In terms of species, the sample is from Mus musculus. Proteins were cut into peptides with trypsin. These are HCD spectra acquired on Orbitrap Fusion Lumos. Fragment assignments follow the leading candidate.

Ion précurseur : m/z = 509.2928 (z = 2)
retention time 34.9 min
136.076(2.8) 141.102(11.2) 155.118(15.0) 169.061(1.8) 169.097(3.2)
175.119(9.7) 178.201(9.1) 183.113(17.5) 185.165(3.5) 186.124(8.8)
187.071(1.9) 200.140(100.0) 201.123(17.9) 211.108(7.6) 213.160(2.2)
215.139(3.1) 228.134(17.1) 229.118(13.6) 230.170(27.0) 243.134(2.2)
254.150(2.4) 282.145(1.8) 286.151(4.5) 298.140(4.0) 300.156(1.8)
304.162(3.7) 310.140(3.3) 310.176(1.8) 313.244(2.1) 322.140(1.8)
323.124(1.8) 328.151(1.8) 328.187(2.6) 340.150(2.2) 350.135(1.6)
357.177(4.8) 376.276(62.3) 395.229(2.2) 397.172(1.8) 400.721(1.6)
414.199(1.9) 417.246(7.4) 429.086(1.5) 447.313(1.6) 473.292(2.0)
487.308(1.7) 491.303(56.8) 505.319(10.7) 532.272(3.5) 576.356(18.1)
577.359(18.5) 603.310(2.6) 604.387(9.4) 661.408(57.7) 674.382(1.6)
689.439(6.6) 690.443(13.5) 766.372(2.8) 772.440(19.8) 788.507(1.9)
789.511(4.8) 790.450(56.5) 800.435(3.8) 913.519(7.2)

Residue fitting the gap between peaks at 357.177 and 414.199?
Difference 57.022, in line with glycine (G) (residue mass 57.021).

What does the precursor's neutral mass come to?
1016.571 Da, the result of (m/z minus 1.00728) times 2.

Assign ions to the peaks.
[(376.276, "y1+"), (491.303, "y2+"), (604.387, "y3+"), (661.408, "y4+"), (790.450, "y5+"), (228.134, "b2+"), (357.177, "b3+"), (414.199, "b4+"), (473.292, "y2-H2O+"), (772.440, "y5-H2O+"), (211.108, "b2-NH3+"), (340.150, "b3-NH3+"), (397.172, "b4-NH3+"), (200.140, "a2+"), (169.061, "internal EG-H2O"), (187.071, "internal EG"), (201.123, "internal ID-CO"), (215.139, "internal IE-CO"), (229.118, "internal ID"), (243.134, "internal IE"), (282.145, "internal IEG-H2O"), (300.156, "internal IEG"), (230.170, "intact tag")]

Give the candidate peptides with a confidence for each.
NIEGIDK(+229.16)
Conf.: 98%

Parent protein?
Protein phosphatase 1 regulatory subunit 7 (Ppp1r7, Q3UM45), residues 157 to 163.